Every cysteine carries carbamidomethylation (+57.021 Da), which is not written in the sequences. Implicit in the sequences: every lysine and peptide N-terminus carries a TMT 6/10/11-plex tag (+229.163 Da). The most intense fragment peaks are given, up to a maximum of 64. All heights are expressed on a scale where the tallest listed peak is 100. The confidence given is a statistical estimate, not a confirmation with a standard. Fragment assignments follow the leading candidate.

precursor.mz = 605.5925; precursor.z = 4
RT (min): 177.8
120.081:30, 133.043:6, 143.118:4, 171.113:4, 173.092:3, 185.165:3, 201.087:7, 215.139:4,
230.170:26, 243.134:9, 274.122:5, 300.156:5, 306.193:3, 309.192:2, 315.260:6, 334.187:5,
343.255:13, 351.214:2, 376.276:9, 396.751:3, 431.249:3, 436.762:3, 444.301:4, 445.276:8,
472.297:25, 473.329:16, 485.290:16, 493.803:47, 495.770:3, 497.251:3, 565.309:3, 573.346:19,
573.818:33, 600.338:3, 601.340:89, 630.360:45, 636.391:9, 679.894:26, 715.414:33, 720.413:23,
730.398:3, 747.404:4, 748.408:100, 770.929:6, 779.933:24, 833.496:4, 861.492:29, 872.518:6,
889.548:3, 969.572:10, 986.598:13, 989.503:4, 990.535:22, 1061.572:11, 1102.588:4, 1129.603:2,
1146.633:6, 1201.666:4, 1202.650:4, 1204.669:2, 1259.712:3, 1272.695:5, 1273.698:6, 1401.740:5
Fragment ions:
Imm-F	120.081
Imm-C(cam)	133.043
internal AV-CO	143.118
internal AV	171.113
internal EA-CO	173.092
internal EA	201.087
internal LE-CO	215.139
whole tag	230.170
internal LE	243.134
internal LC	274.122
internal EAV	300.156
a1	315.260
b1	343.255
internal PPR	351.214
y1	376.276
y4++	396.751
y5-NH3++	436.762
a2	444.301
y5++	445.276
b2	472.297
y2	473.329
y6-NH3++	485.290
y6++	493.803
y7-NH3++	565.309
a3	573.346
y7++	573.818
b3	601.340
y8++	630.360
y3	636.391
y9++	679.894
y10++	715.414
a4	720.413
b4-H2O	730.398
b4	748.408
y11-H2O++	770.929
y11++	779.933
a5	833.496
b5	861.492
y5-NH3	872.518
y5	889.548
y6-NH3	969.572
y6	986.598
b6	990.535
b7	1061.572
y7-NH3	1129.603
y7	1146.633
y8	1259.712
Potential peptides:
* IEEFLEAVLCPPRYPK (confidence 0.99)
Modifications: only the fixed ones
Molecular formula: C107[13C]8H181N23[15N]2O29S
Matched intensity: 92%
Bond coverage: 15 of 15
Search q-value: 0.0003
Protein: Chloride intracellular channel protein 1 (CLIC1, O00299)
Location: 80-95

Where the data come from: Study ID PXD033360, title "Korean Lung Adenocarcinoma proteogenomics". The specimen is from Homo sapiens. Recorded for this sample: material: lung tissue; clinical group: never-smoker lung adenocarcinoma without EGFR or ALK alteration; extract: tryptic peptides, high-pH reversed-phase fraction, global proteome; fraction: 5. The digestion used trypsin. Mass spectrometer Q Exactive, fragmentation HCD.